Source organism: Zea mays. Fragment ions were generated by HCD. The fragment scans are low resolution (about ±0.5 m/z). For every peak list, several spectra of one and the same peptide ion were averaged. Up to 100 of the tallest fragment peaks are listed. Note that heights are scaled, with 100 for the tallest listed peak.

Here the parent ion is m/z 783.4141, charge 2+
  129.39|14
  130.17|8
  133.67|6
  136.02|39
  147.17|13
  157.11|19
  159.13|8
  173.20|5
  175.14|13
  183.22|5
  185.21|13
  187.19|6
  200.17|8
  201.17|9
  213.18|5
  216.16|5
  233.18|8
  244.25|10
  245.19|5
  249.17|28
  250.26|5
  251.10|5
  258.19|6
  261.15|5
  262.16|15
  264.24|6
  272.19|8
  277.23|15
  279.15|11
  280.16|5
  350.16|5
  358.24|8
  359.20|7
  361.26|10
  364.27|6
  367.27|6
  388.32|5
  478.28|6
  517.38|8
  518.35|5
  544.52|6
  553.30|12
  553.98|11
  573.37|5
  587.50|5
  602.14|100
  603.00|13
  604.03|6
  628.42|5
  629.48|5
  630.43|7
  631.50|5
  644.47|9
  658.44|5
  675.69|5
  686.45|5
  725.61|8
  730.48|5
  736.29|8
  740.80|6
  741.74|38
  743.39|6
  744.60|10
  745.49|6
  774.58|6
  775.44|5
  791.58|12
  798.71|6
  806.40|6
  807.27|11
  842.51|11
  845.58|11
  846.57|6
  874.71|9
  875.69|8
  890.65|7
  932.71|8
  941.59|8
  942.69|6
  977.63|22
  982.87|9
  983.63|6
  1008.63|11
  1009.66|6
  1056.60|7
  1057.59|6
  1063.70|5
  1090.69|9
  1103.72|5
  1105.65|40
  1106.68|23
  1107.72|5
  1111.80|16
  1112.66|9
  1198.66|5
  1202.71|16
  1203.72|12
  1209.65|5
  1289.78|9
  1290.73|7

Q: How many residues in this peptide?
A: 14 residues in total.

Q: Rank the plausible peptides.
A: YLSPPYTNLGVVDK
Assignment confidence: 99%
Other candidates: none

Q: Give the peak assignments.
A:
147.17 → y1
244.25 → y2-H2O
249.17 → a2
262.16 → y2
277.23 → b2
361.26 → y3
364.27 → b3
517.38 → y5
553.30 → y10++
602.14 → y11++
630.43 → y6
744.60 → y7
745.49 → y7 isotope
774.58 → prec-H2O++
845.58 → y8
846.57 → y8 isotope
1008.63 → y9
1009.66 → y9 isotope
1105.65 → y10
1202.71 → y11
1203.72 → y11 isotope
1289.78 → y12
1290.73 → y12 isotope

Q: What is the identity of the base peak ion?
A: The signal at m/z 602.14 is annotated y11++: the last 11 residues (PPYTNLGVVDK), charge 2+.

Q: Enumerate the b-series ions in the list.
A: b2 and b3.

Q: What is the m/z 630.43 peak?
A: Assignment for m/z 630.43: y6, i.e. the last 6 residues (LGVVDK), charge 1+.